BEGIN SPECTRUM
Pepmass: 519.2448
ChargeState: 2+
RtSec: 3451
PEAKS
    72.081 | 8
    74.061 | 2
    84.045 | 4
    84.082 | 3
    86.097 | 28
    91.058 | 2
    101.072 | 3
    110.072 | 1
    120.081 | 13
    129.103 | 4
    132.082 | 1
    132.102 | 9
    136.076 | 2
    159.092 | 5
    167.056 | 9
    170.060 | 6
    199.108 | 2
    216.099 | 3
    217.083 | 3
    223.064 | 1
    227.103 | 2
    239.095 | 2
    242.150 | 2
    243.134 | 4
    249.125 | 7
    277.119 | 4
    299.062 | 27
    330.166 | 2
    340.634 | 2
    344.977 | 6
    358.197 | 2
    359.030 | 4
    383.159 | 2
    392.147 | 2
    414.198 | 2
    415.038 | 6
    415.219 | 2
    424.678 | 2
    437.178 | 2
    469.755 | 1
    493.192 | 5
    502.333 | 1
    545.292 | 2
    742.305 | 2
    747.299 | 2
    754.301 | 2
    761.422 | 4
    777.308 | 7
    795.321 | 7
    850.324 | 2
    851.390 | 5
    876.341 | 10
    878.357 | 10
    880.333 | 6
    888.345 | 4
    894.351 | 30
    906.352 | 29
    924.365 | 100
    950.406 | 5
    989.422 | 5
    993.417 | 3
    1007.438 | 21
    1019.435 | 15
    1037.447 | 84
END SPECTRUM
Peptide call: FEDTPTSQL (confidence 90%)
Modifications: none | Chemical formula: C45H68N10O18 | Matched intensity: 16% | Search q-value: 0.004 | Species: Homo sapiens | Residues whose order the peaks leave open: F1-E2, P5-Q8
Fragment matches:
74.06  immonium T
84.05  immonium E-H2O
86.10  immonium L/I
101.07  immonium Q
120.08  immonium F
132.10  y1
242.15  y2-H2O
243.13  y2-NH3
249.13  a2
277.12  b2
330.17  y3-NH3
392.15  b3
493.19  b4
545.29  y5

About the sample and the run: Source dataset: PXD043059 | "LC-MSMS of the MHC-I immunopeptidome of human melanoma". The biological source of the sample is Homo sapiens. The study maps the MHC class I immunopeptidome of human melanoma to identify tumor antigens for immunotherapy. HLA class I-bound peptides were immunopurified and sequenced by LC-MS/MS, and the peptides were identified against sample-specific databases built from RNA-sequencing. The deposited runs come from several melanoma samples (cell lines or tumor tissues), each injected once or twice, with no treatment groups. Sample conditions: extract: MHC class I immunoprecipitated peptides. No protease step here; the peptides were measured undigested. Measurements were performed with orbitrap as the instrument.